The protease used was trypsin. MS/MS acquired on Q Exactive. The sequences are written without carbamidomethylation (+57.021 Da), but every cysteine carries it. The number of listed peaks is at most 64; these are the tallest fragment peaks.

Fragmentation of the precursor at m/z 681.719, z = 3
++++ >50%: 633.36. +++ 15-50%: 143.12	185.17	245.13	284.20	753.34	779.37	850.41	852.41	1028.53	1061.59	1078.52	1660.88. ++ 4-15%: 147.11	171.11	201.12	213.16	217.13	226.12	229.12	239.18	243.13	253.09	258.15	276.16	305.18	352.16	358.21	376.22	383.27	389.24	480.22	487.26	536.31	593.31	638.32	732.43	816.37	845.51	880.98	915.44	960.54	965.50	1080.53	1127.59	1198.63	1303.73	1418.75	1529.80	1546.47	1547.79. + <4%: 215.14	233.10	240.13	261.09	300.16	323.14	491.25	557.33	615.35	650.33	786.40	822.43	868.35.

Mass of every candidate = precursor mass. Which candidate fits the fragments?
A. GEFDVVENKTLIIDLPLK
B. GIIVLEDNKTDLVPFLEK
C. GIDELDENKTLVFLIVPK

B, i.e. GIIVLEDNKTDLVPFLEK. b and y ion matches: 1 for A, 17 for B and 2 for C.

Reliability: 99%
Assigned peaks:
147.11 → y1
171.11 → b2
185.17 → internal IV-CO
201.12 → internal DL-CO
213.16 → internal IV
215.14 → internal LE-CO
217.13 → internal PF-CO
229.12 → internal DL
243.13 → internal LE
245.13 → internal PF
258.15 → y2-H2O
276.16 → y2
284.20 → b3
358.21 → internal PFL
383.27 → b4
389.24 → y3
487.26 → internal PFLE
536.31 → y4
615.35 → y5-H2O
633.36 → y5
732.43 → y6
822.43 → y14-NH3 2+
845.51 → y7
960.54 → y8
1061.59 → y9
1198.63 → b11
1303.73 → y11
1418.75 → y12
1529.80 → y13-H2O
1547.79 → y13
1660.88 → y14
Looks chimeric with: DHVQLGEALDIVDFDAGTK/3 at m/z 681.67, with b2 253.09, y3 305.18, b3 352.16, y4 376.22, b4 480.22, y5 491.25, b5 593.31, y6 638.32, b6 650.33, y7 753.34, b7 779.37, b8 850.41, y8 852.41, b10 1078.52, y10 1080.53